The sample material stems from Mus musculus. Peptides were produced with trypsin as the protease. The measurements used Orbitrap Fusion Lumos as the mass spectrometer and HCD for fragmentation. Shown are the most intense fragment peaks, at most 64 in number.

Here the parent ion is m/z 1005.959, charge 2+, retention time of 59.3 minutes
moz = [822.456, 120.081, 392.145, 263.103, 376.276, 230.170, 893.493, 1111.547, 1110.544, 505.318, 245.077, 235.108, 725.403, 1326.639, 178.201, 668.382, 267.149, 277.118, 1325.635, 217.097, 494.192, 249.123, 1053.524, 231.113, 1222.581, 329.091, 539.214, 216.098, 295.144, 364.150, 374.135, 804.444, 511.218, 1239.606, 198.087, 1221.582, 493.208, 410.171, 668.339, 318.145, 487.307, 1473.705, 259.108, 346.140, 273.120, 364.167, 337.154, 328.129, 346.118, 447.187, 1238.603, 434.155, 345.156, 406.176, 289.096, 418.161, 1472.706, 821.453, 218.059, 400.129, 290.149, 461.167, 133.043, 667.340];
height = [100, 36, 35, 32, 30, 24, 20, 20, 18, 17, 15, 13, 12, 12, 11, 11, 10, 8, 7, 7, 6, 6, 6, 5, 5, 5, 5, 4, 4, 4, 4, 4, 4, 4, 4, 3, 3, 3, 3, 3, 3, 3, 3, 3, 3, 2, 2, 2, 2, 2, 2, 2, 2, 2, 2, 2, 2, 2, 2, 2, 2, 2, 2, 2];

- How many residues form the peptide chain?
  Number of residues: 15.

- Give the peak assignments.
  822.46,y5
120.08,immonium F
392.15,b3
263.10,b2
376.28,y1
230.17,tag ion
893.49,y6
1111.55,y8 13C
1110.54,y8
505.32,y2
245.08,DE internal
235.11,a2
725.40,y4
668.38,y3
267.15,FF-CO internal
277.12,EF internal
1325.64,y10
249.12,EF-CO internal
1053.52,y7
539.21,b4
216.10,SQ internal
295.14,FF internal
364.15,a3
374.14,b3-H2O
804.44,y5-H2O
511.22,a4
198.09,SQ-H2O internal
1221.58,y9-NH3
318.15,PGY internal
487.31,y2-H2O
1473.71,y11 13C
259.11,EF-H2O internal
273.12,SQG internal
346.12,QGC(+57.02) internal
447.19,PGYE internal
1238.60,y9
289.10,GC(+57.02)A internal
1472.71,y11
218.06,GC(+57.02) internal
133.04,immonium C(cam)

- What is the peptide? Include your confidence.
  FDEFFSQGC(+57.02)APGYEK(+229.16) (near certain, 99%)

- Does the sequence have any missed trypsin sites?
  Missed sites: 0.